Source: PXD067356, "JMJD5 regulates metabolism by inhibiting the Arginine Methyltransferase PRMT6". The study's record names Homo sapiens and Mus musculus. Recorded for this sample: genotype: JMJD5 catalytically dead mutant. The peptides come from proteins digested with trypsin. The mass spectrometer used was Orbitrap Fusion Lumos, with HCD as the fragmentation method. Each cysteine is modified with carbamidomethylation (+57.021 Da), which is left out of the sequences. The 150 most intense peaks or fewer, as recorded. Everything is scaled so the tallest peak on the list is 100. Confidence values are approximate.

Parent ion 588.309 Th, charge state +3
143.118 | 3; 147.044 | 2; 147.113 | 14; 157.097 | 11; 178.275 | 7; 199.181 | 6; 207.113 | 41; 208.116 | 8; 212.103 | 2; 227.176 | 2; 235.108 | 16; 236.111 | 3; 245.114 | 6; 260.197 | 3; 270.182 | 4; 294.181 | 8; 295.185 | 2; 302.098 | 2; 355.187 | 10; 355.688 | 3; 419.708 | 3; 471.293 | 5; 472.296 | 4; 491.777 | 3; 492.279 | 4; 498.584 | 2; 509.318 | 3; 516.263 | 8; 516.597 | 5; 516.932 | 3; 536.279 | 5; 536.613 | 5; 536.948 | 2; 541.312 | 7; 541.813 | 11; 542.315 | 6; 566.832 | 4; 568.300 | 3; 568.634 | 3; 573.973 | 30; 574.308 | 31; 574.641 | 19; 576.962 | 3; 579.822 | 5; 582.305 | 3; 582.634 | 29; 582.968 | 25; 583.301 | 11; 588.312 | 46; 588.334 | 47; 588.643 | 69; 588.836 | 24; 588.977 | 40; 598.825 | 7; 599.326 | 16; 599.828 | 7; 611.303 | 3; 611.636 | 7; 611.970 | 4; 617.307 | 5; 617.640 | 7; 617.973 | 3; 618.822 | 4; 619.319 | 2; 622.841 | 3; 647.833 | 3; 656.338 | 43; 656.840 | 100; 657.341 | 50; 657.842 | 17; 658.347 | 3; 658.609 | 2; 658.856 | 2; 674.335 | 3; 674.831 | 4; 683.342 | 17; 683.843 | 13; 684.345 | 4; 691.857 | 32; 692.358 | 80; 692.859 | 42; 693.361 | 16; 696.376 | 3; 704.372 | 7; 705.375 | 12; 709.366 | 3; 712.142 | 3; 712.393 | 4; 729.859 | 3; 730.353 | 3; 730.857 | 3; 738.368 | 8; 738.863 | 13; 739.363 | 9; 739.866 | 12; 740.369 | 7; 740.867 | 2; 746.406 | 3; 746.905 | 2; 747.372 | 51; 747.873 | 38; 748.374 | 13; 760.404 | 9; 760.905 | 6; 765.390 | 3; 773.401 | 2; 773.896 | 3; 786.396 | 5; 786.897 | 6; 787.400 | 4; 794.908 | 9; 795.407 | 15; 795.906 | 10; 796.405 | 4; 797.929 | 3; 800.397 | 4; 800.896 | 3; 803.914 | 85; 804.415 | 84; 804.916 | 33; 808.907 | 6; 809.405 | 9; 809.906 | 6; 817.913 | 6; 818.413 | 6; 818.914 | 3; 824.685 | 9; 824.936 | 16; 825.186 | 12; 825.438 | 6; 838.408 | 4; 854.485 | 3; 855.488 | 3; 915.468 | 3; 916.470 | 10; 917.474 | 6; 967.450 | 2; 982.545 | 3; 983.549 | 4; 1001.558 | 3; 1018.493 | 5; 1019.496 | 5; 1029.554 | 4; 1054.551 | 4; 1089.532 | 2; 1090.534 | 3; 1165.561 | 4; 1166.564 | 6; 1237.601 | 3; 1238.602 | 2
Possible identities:
  [+43.0058]-ILQERIEEMRTSSK - highly likely, 85%
Mods: carbamylation on the N-terminus
Calculated mass: 1761.9043 Da
Share of listed intensity explained: 43%
Precursor neutral mass: 1761.905 Da
Residues whose order the peaks leave open: R5-I6, M9-S12
Fragment assignments:
- 803.914: y13++
- 804.415: y13++ 13C
- 588.643: precursor+++ 13C
- 747.372: y12++
- 588.312: precursor+++
- 588.977: precursor+++ 13C2
- 747.873: y12++ 13C
- 804.916: y13++ 13C2
- 582.634: precursor-NH3+++
- 582.968: precursor-NH3+++ 13C
- 683.342: y11++
- 795.407: y13-NH3++
- 147.113: y1
- 683.843: y11++ 13C
- 748.374: y12++ 13C2
- 738.863: y12-NH3++
- 739.866: y12-NH3++ 13C2
- 583.301: precursor-NH3+++ 13C2
- 157.097: b1
- 355.187: y6++
- 795.906: y13-NH3++ 13C
- 739.363: y12-NH3++ 13C
- 794.908: y13-H2O++
- 809.405: b13++ 13C
- 738.368: y12-H2O++
- 740.369: y12-NH3++ 13C3
- 809.906: b13++ 13C2
- 808.907: b13++
- 536.613: y13+++ 13C
- 536.279: y13+++
- 270.182: b2
- 1054.551: b8
- 684.345: y11++ 13C2
- 618.822: y10++
- 838.408: y7
- 674.831: y11-NH3++
- 800.397: b13-NH3++
- 796.405: y13-NH3++ 13C2
- 582.305: precursor-H2O+++
- 709.366: y6
- 674.335: y11-H2O++
- 355.688: y6++ 13C
- 800.896: b13-NH3++ 13C
- 419.708: y7++
- 765.390: b12++
- 967.450: y8
- 619.319: y10++ 13C
- 536.948: y13+++ 13C2
- 498.584: y12+++